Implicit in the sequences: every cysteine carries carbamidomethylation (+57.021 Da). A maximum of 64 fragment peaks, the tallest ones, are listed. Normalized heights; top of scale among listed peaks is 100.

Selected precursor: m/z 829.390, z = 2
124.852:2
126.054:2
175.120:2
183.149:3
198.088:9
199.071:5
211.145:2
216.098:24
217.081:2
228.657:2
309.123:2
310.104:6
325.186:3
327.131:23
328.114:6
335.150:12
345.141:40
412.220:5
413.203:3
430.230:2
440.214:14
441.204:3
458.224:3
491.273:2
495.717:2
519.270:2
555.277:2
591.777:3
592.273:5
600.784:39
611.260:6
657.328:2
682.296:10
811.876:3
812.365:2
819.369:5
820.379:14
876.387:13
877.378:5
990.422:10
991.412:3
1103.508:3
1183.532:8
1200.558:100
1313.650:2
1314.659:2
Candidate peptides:
  QSEIPLNGHAFECR (confident)
Mods: only the fixed ones | Molecular formula: C70H108N22O23S | Bond coverage: 11 of 13 | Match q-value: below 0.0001 | Protein match: Methylcrotonoyl-CoA carboxylase subunit alpha, mitochondrial (mccc-1, O45430) | Protein positions: 342-355
Marked peaks: 175.120 y1; 335.150 y2; 611.260 y4; 682.296 y5; 819.369 y6; 876.387 y7; 990.422 y8; 495.717 y8^2+; 1103.508 y9; 1200.558 y10; 600.784 y10^2+; 1313.650 y11; 657.328 y11^2+; 216.098 b2; 345.141 b3; 458.224 b4; 555.277 b5; 1183.532 y10-NH3; 591.777 y10-H2O^2+; 592.273 y10-NH3^2+; 198.088 b2-H2O; 199.071 b2-NH3; 327.131 b3-H2O; 328.114 b3-NH3; 440.214 b4-H2O; 441.204 b4-NH3; 430.230 a4; 820.379 precursor-H2O^2+; 183.149 int IP-CO; 211.145 int IP; 217.081 int SE; 325.186 int PLN; 519.270 int PLNGH; 1314.659 y11 isotope

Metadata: The analysed material came from Caenorhabditis elegans. Sample conditions: material: whole animals, neuronal proteins labelled by TurboID; genotype: pan-neuronal pkc-1(A160E) gain of function; pan-neuronal TurboID; time: young adult; extract: streptavidin-enriched proteins, total peptides. Protein digestion was performed with trypsin. Instrument = Q Exactive HF; fragmentation = HCD.